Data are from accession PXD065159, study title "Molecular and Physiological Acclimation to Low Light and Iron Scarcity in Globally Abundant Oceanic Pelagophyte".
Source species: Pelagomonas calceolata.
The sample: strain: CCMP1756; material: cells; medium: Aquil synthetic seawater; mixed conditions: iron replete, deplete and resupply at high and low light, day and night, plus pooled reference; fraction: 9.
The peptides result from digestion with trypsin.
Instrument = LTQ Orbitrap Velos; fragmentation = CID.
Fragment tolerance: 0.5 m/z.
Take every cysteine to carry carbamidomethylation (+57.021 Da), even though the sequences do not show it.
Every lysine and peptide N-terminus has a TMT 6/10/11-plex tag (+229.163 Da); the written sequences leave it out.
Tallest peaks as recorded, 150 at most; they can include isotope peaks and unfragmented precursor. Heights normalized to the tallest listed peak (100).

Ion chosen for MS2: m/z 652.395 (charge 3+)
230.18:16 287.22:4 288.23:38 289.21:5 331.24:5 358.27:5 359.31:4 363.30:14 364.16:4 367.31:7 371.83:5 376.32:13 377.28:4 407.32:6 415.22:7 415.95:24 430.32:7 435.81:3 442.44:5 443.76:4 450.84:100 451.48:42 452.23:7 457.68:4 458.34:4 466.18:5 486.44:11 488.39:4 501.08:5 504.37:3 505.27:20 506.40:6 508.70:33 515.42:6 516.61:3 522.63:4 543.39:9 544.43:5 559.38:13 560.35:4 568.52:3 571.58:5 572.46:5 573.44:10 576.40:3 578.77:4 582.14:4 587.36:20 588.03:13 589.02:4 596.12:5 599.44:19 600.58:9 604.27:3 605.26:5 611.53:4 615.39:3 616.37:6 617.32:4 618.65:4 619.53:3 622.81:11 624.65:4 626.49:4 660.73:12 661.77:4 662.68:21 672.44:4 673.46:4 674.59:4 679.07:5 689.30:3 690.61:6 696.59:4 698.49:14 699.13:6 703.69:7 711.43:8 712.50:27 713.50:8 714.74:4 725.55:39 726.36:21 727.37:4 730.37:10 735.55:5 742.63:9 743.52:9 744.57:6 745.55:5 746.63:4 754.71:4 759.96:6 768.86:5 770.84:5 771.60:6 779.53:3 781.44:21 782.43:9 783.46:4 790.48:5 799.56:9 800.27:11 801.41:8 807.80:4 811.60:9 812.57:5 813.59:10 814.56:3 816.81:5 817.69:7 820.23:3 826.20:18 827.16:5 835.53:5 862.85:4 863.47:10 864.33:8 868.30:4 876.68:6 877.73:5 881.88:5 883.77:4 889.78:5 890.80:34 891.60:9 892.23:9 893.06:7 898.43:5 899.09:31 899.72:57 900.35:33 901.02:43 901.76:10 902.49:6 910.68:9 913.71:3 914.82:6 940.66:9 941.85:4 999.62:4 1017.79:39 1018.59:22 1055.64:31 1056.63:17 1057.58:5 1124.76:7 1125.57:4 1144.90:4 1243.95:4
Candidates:
- GQALIVEDSAPIRK (99%)
Modifications: only the fixed ones | Molecular formula: C81[13C]8H153N21[15N]2O25 | Monoisotopic mass: 1954.1617 Da | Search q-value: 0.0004 | Source protein: Histidine kinase (PECAL_1P21710, A0A8J2SC47) | Location: 526-539 | Organism: Pelagomonas calceolata | Observed mass: 1954.163 Da | Order not shown by the fragments: Q2-A3, P11-R13
Labelled peaks:
b1	287.22
y1	376.32
y1 M+1	377.28
y6^2	450.84
a3	458.34
b3	486.44
y7^2	508.70
b4	599.44
b4 M+1	600.58
y9^2	622.81
b5	712.50
b5 M+1	713.50
y4-17	725.55
y4-17 M+1	726.36
y4	742.63
b6	811.60
b6 M+1	812.57
y5	813.59
y5 M+1	814.56
y13-18^2	826.20
b7	940.66
b7 M+1	941.85
b8	1055.64
b8 M+1	1056.63